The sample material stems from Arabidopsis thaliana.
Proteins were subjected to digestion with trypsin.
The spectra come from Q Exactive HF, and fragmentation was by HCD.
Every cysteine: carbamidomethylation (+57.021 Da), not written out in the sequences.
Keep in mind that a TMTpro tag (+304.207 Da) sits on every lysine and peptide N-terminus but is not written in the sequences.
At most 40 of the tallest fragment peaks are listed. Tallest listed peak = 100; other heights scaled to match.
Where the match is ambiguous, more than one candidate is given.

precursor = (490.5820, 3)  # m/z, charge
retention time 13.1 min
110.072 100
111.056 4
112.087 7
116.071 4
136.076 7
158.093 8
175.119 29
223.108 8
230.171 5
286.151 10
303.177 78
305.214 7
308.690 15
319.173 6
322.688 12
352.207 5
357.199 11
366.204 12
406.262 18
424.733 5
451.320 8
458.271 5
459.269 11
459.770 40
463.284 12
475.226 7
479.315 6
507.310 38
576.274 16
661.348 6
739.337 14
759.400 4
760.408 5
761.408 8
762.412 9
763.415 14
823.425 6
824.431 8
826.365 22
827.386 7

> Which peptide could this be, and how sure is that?
TTHSYTGDQR
Certainty: 99%

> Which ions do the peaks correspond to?
110.072 (H immonium); 303.177 (y2); 507.310 (b2); 175.119 (y1); 826.365 (y7); 406.262 (b1); 576.274 (y5); 739.337 (y6); 322.688 (b3²⁺); 366.204 (b4²⁺); 357.199 (b4-H2O²⁺); 286.151 (y2-NH3); 158.093 (y1-NH3); 112.087 (R-NH3 immonium); 305.214 (tag ion); 136.076 (Y immonium); 475.226 (y4); 479.315 (a2)

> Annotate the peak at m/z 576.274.
m/z 576.274 is identified as y5, representing the last 5 residues (TGDQR), charge 1+.

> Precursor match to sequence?
theoretical_mz=490.5816; error=+0.7 ppm.

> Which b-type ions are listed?
b1, b2, b3 and b4.